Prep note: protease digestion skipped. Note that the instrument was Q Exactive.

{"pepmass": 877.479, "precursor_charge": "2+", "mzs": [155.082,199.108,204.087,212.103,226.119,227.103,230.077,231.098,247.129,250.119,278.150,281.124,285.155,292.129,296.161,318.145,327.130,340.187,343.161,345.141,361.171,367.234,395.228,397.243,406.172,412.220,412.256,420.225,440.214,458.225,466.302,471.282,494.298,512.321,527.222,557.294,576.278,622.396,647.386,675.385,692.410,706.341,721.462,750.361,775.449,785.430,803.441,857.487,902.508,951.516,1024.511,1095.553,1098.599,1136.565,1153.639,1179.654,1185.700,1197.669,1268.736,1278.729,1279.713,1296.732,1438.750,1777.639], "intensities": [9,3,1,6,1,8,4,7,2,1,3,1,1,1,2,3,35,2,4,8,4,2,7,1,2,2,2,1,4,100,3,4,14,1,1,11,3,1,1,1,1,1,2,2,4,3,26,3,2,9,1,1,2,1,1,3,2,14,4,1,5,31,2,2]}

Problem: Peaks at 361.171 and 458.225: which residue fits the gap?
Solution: A gap of 97.054 fits proline (P), residue mass 97.053.

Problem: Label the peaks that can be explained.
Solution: 458.225 y5, 327.130 PGGD internal, 1296.732 b12, 803.441 b7, 494.298 PPTVV internal, 1197.669 b11, 557.294 y6, 951.516 y10, 155.082 PG internal, 395.228 PPTV internal, 212.103 PGG internal, 1279.713 b12-17, 361.171 y4, 1268.736 a12, 775.449 a7, 343.161 y4-18, 230.077 GGD internal, 440.214 y5-18, 278.150 PPT-18 internal, 785.430 b7-18, 1179.654 b11-18, 199.108 PT internal, 247.129 y2, 406.172 NYQ internal, 296.161 PPT internal, 1098.599 b10, 226.119 QP internal, 292.129 YQ internal, 1278.729 b12-18, 397.243 PTVV internal, 647.386 a6, 285.155 GIN internal, 675.385 b6, 512.321 b5

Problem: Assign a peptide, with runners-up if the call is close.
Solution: KVGINYQPPTVVPGGDL
Confidence: high